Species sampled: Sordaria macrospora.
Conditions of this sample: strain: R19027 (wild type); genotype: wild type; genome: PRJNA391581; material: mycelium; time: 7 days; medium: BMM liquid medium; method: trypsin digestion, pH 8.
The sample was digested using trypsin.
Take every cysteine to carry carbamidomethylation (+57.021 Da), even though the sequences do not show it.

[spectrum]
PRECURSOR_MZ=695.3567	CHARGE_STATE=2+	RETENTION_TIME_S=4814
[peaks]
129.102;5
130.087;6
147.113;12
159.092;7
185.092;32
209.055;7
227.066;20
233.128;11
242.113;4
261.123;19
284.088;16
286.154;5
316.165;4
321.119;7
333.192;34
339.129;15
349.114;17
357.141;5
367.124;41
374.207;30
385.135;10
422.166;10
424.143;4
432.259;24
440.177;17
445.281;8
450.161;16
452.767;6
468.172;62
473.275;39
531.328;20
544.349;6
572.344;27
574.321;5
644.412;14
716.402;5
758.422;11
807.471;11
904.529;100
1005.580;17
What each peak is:
147.113	y1 +K
333.192	y2 +W
432.259	y3 +V
531.328	y4 +V
644.412	y5 +I
807.471	y6 +Y
904.529	y7 +P
452.767	y7++
1005.580	y8 +T
227.066	b2 +[-18.0106]-ED
284.088	b3 +G
385.135	b4 +T
129.102	y1-H2O
130.087	y1-NH3
316.165	y2-NH3
209.055	b2-H2O
367.124	b4-H2O
468.172	b5-H2O
357.141	a4
233.128	int. PY-CO
261.123	int. PY
286.154	int. VW
374.207	int. PYI
473.275	int. PYIV
572.344	int. PYIVV
758.422	int. PYIVVW
159.092	imm W
Leading candidate: [-18.0106]-EDGTTPYIVVWK (likely)